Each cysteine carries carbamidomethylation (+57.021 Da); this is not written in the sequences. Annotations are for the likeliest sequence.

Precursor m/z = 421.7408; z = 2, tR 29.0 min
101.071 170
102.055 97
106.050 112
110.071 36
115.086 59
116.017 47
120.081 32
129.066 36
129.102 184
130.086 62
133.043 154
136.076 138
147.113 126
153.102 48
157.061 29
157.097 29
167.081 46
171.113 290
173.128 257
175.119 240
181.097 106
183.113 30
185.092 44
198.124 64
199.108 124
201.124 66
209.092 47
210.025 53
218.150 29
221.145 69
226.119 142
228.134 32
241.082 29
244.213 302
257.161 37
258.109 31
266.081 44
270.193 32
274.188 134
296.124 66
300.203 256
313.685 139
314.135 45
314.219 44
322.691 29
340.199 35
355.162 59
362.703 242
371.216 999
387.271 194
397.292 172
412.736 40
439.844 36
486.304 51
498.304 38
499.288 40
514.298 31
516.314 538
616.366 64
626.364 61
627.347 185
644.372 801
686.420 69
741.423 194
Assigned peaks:
175.119 → y1 +R
274.188 → y2 +V
387.271 → y3 +I
516.314 → y4 +E
644.372 → y5 +Q
322.691 → y5 2+
741.423 → y6 +P
371.216 → y6 2+
199.108 → b2 +TP
257.161 → y2-NH3
498.304 → y4-H2O
499.288 → y4-NH3
626.364 → y5-H2O
627.347 → y5-NH3
313.685 → y5-H2O 2+
362.703 → y6-NH3 2+
181.097 → b2-H2O
171.113 → a2
412.736 → p-H2O 2+
198.124 → internal PQ-CO
226.119 → internal PQ
258.109 → internal QE
355.162 → internal PQE
101.071 → imm(Q)
102.055 → imm(E)
Leading candidate: TPQEIVR
Match confidence: very high
Modified residues: none
Calculated mass: 841.4658 Da
Share of listed intensity explained: 62%
Bond coverage: 6 of 6
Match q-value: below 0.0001

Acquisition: This sample is of Entamoeba histolytica HM-1:IMSS origin. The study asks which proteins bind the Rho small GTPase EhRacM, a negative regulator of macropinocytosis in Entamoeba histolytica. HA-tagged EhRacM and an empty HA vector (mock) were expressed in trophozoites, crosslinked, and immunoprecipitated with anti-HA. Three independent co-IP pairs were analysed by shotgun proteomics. Digestion protease: trypsin. Note that the instrument was Orbitrap Fusion Lumos.